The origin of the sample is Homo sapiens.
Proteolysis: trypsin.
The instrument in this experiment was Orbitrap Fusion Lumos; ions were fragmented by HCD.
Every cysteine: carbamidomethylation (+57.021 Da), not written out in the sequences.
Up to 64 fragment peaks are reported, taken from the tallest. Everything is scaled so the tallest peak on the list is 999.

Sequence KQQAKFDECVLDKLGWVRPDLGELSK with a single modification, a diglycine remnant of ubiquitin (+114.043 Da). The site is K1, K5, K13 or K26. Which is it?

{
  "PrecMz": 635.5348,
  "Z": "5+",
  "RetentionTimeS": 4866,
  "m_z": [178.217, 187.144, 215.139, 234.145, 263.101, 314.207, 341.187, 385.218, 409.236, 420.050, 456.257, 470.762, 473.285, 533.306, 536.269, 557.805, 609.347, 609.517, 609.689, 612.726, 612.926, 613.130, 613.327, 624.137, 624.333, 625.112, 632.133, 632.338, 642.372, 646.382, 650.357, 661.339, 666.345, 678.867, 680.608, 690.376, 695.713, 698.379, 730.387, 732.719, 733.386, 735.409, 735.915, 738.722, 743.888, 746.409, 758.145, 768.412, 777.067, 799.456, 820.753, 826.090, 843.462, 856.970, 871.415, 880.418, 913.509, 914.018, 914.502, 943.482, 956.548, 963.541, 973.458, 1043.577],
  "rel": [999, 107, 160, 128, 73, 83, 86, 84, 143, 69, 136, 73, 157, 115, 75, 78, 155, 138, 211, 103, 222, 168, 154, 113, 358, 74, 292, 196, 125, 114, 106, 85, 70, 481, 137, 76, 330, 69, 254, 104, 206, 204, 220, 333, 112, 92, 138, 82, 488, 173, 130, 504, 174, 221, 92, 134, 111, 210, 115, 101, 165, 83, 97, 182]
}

With the modification at K5, the peptide reads KQQAK[GG]FDECVLDKLGWVRPDLGELSK. Placement on K5 fits b3 at 385.218 and b4 at 456.257; placement on K1 does not. Putting the modification on K5 matches y19+++ at 738.722, y20+++ at 777.067 and y21+++ at 826.090; putting it on K13 does not. Supporting ion data: y12++ at 678.867, y20+++ at 777.067 and y21+++ at 826.090. Fit: K5, not K26.

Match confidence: 95%
Assigned peaks: {"y2": 234.145, "b5-NH3++": 341.187, "b3": 385.218, "b4": 456.257, "y14+++": 533.306, "b8-H2O++": 536.269, "y16+++": 609.347, "parent-NH3^5": 632.133, "parent-NH3^5 13C": 632.338, "y17+++": 642.372, "y6": 646.382, "y11++": 650.357, "y12++": 678.867, "y18+++": 695.713, "y13++": 735.409, "y13++ 13C": 735.915, "y19+++": 738.722, "y20+++": 777.067, "y14++": 799.456, "y21+++": 826.090, "y15++": 856.970, "y16++": 913.509, "y16++ 13C": 914.018}